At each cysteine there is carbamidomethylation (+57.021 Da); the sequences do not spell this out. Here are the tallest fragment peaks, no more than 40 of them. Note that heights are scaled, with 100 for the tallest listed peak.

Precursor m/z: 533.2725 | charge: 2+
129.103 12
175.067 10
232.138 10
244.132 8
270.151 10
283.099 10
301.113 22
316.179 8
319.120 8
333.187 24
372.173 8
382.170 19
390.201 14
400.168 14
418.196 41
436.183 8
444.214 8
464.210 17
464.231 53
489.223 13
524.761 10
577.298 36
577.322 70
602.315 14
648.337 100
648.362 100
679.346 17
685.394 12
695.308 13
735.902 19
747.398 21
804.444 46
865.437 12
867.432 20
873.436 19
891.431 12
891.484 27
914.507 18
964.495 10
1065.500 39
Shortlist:
#1 SSSGVAIMTGR, probability 0.99
Modified residues: none | Molecular formula: C42H76N14O16S | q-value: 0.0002
Ion assignments: y2 = 232.138 | internal-SGV = 244.132 | b4-H2O = 301.113 | b4 = 319.120 | y3 = 333.187 | a5 = 390.201 | b5 = 418.196 | y4 = 464.231 | b6 = 489.223 | p-NH3++ = 524.761 | y5 = 577.322 | b7 = 602.315 | y6 = 648.362 | y8 = 804.444 | b10-H2O = 873.436 | b10 = 891.431 | y9 = 891.484

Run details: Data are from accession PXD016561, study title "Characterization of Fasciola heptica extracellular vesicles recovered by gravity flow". Organism(s): Fasciola hepatica. The study characterises the protein cargo of extracellular vesicles released in vitro by adult Fasciola hepatica and isolated by a gravity flow dialysis method, comparing it with vesicles from differential centrifugation, and tests their immunomodulatory effects on murine dendritic cells. The deposited data are a shotgun proteomics identification of the gravity-flow vesicles. Sample details: material: extracellular vesicles from excretory-secretory products; time: adult stage, 5 h culture; extract: gravity flow dialysis isolation. Digestion protease: trypsin.